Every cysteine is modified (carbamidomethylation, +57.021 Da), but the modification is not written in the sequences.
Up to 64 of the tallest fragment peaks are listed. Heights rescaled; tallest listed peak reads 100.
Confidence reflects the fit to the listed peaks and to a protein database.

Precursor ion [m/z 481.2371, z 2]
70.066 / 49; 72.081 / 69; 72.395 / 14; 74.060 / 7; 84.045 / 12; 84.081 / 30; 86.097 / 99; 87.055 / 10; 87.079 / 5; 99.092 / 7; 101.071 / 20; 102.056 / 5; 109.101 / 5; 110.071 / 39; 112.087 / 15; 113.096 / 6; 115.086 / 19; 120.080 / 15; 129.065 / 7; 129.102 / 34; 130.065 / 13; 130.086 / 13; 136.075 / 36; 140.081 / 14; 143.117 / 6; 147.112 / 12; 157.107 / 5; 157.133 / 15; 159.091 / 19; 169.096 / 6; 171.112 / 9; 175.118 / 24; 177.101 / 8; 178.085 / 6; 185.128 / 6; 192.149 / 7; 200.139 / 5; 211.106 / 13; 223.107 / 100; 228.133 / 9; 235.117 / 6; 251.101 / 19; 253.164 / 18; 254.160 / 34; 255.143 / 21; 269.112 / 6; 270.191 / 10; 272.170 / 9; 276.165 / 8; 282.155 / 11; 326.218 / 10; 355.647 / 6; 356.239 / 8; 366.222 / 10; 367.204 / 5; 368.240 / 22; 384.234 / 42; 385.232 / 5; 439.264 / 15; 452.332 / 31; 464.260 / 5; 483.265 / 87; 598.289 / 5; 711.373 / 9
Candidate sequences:
#1 SYLDPNPR | 98%
Modified residues: none
Chemical formula: C42H64N12O14
Mass error: -7.1 ppm
Bonds covered: 5 of 7
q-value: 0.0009
Protein's organism: Nitrospira moscoviensis
Order taken from the database: S1-Y2, P5-N6
Fragment ions:
a2 223.107
immonium L/I 86.097
y4 483.265
immonium P 70.066
immonium Y 136.075
y2-H2O 254.160
y1 175.118
y2-NH3 255.143
b2 251.101
immonium R-NH3 112.087
immonium N 87.055
y2 272.170
y6 711.373
y5 598.289
y1-H2O 157.107

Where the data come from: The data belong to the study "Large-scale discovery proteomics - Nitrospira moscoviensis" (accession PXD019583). Origin (species): Nitrospira moscoviensis. The sample: run type: fraction series; strain: M-1; genome: NZ_CP011801.1; material: cells; medium: NOB mineral salts medium with nitrite; setting: membrane bioreactor, steady state; extract: soluble protein fraction, high pH reversed-phase fractionated; fraction: high pH fraction 3. Cleavage enzyme: trypsin. Spectrometer: Q Exactive.